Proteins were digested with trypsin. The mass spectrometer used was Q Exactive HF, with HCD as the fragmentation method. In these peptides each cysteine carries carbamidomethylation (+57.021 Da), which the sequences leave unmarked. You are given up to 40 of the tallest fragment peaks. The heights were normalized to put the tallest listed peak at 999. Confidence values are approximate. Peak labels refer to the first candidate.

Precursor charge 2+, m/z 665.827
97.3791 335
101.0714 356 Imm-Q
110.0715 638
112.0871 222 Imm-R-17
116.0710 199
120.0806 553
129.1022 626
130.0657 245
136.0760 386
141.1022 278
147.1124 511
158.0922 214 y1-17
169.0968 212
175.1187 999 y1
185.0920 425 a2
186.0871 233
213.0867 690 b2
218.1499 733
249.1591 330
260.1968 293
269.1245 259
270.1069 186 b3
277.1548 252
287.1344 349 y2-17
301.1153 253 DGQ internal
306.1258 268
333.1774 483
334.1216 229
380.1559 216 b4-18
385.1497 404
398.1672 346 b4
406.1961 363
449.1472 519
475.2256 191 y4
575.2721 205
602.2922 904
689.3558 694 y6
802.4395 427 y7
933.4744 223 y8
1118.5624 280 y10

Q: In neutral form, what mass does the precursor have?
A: Computed: 1329.639 Da. Method: (m/z − 1.00728) × 2.

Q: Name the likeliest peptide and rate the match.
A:
1. PDGQMITIGNER, very high, 99%

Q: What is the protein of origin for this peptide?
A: Actin (P53498), residues 245 to 256.

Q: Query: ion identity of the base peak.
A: The peak at m/z 175.1187 is the ion y1, which here means the last residue (R), charge 1+.